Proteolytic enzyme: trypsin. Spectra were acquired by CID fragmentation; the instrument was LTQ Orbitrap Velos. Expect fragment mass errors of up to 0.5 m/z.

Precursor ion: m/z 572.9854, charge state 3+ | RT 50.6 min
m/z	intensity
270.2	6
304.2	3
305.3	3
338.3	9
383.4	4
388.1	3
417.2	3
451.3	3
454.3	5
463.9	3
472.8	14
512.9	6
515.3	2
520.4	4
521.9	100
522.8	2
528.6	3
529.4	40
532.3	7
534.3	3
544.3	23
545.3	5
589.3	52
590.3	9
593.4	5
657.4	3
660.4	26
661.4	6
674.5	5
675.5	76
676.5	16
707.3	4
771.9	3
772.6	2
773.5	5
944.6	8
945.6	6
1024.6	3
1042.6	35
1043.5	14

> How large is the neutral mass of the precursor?
Result 1715.934 Da; calc: (m/z − 1.00728) × 3.

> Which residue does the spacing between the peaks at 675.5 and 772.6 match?
The peaks are 97.1 apart, matching proline (P) with residue mass 97.1.

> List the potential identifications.
(ac)-SK(itraq8)LPGDLAGDLER
Assignment confidence: 0.99

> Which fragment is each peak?
521.9	y10^2
675.5	b3
589.3	y5
529.4	b7^2
1042.6	y10
660.4	y6
544.3	b2-18
676.5	b3 13C
1043.5	y10 13C
472.8	b6^2
338.3	b3^2
590.3	y5 13C
944.6	b6
532.3	y4
512.9	y10-18^2
661.4	y6 13C
773.5	y7
593.4	b9^2
520.4	b7-18^2
417.2	y3
657.4	b3-18
771.9	b12^2
1024.6	y10-18
534.3	a2
304.2	y2
515.3	y4-17
772.6	b4

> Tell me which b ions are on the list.
b3, b4, b6, b7, b9 and b12.